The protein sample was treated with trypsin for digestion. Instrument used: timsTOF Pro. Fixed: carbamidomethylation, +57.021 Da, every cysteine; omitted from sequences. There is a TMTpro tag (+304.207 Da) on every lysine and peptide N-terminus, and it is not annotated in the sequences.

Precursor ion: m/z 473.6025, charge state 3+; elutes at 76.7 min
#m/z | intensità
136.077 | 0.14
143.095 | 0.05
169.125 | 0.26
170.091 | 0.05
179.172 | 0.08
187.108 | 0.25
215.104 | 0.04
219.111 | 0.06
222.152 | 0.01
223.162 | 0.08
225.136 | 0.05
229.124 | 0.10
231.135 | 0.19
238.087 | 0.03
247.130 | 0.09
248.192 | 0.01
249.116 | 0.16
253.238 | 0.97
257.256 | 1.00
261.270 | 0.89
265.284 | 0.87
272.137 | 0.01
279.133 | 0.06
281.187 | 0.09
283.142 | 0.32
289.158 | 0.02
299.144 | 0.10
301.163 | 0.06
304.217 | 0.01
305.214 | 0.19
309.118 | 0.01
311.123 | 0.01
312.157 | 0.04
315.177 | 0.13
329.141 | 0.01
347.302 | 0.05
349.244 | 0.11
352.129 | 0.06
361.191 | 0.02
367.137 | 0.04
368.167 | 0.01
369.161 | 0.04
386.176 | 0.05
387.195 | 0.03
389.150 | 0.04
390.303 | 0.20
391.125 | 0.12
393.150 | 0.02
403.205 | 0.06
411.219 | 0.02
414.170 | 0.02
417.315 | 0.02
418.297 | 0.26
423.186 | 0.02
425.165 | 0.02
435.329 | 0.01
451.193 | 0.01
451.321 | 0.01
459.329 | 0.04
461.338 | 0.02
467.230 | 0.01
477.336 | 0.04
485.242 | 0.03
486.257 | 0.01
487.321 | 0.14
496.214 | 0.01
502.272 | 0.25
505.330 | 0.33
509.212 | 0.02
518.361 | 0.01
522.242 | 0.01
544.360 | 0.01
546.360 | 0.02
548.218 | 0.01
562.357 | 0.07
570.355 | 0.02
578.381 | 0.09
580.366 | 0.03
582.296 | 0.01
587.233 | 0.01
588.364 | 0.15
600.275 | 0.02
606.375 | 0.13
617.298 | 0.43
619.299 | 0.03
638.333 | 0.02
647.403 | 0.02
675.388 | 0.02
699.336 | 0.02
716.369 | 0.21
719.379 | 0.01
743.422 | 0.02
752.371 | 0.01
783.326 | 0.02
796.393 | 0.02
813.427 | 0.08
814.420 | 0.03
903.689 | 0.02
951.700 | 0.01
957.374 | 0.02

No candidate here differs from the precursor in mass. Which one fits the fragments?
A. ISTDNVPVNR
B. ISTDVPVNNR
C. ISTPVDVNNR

C, namely ISTPVDVNNR.

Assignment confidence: 0.99
Peak labels: y2-NH3 272.137; y2 289.158; intact tag 305.214; int(PVD) 312.157; y3-NH3 386.176; a1 390.303; y3 403.205; b1 418.297; a2 477.336; y4-NH3 485.242; b2-H2O 487.321; y4 502.272; b2 505.330; a3 578.381; b3-H2O 588.364; y5-NH3 600.275; b3 606.375; y5 617.298; y6-NH3 699.336; y6 716.369; y7-NH3 796.393; y7 813.427